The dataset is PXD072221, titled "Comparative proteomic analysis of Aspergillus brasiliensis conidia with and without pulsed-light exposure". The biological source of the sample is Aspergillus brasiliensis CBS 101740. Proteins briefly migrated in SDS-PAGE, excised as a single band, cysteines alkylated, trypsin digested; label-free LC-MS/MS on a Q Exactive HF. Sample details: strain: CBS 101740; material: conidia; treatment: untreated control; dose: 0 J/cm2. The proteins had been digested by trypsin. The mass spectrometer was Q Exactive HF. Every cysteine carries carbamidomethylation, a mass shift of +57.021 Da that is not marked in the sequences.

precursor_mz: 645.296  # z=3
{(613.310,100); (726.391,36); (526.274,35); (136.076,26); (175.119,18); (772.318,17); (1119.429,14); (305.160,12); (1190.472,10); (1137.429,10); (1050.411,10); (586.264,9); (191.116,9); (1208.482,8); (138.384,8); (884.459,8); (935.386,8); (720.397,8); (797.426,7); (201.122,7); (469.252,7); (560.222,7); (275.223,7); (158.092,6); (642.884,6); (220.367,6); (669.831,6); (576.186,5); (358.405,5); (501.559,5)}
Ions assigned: 175.119: y(1), 469.252: y(3), 526.274: y(4), 613.310: y(5), 726.391: y(6), 797.426: y(7), 884.459: y(8), 586.264: b(5), 772.318: b(7), 935.386: b(8), 1050.411: b(9), 1137.429: b(10), 1208.482: b(11), 158.092: y(1)-NH3, 305.160: y(2)-NH3, 1119.429: b(10)-H2O, 560.222: b(10)-H2O++, 1190.472: b(11)-H2O, 191.116: a(2), 201.122: int(IS), 136.076: imm. Y
Proposed sequence: AFEHTADYDSAISGFFR
Chance of being right: 0.99
Elemental formula: C88H120N22O28
Calculated monoisotopic mass: 1932.8642 Da
Share of listed intensity explained: 87%
Cleavages seen: 10 of 16
From protein: MGS-like domain-containing protein (ASPBRDRAFT_44222, A0A1L9UI06)
Neutral mass: 1932.866 Da
Order not shown by the fragments: A1-T5, A6-D7